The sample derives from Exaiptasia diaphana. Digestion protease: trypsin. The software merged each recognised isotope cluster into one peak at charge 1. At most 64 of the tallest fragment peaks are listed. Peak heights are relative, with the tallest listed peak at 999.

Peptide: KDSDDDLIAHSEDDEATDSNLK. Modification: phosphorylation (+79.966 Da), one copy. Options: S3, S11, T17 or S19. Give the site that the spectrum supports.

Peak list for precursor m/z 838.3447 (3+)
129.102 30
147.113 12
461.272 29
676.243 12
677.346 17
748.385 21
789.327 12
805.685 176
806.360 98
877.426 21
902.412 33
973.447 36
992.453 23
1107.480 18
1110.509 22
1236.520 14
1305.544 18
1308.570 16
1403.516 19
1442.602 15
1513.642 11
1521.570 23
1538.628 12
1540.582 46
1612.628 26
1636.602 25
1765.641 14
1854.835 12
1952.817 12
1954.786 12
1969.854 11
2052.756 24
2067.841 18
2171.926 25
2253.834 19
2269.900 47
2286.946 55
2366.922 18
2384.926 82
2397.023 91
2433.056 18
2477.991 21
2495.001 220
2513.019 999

Agreement with y(9) at 992.453, b(13) at 1521.570 and b(14) at 1636.602 is found for S11 but not for T17. b(8) at 902.412, b(9) at 973.447 and y(13) at 1540.582 can be explained by S11 but not by S3. Placement on S11 fits y(4) at 461.272, b(14) at 1636.602 and b(18) at 2052.756; placement on S19 does not. KDSDDDLIAHS[Phospho]EDDEATDSNLK, modified at S11.

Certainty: almost certain
Ion assignments: 147.113 y(1) +K, 461.272 y(4) +SNL, 677.346 y(6) +TD, 748.385 y(7) +A, 877.426 y(8) +E, 992.453 y(9) +D, 1107.480 y(10) +D, 1236.520 y(11) +E, 1403.516 y(12) +S[Phospho], 1540.582 y(13) +H, 1952.817 y(17), 2067.841 y(18) +D, 2269.900 y(20) +SD, 2384.926 y(21) +D, 676.243 b(6), 789.327 b(7) +L, 902.412 b(8) +I, 973.447 b(9) +A, 1110.509 b(10) +H, 1521.570 b(13) +S[Phospho]ED, 1636.602 b(14) +D, 1765.641 b(15) +E, 2052.756 b(18) +ATD, 2253.834 b(20) +SN, 2366.922 b(21) +L, 129.102 y(1)-H2O, 1305.544 y(12)-H3PO4, 1442.602 y(13)-H3PO4, 1513.642 y(14)-H3PO4, 1854.835 y(17)-H3PO4, 1969.854 y(18)-H3PO4, 2171.926 y(20)-H3PO4, 2286.946 y(21)-H3PO4, 1308.570 b(12)-H3PO4, 1538.628 b(14)-H3PO4, 1954.786 b(18)-H3PO4, 805.685 p-H3PO4^3, 2513.019 p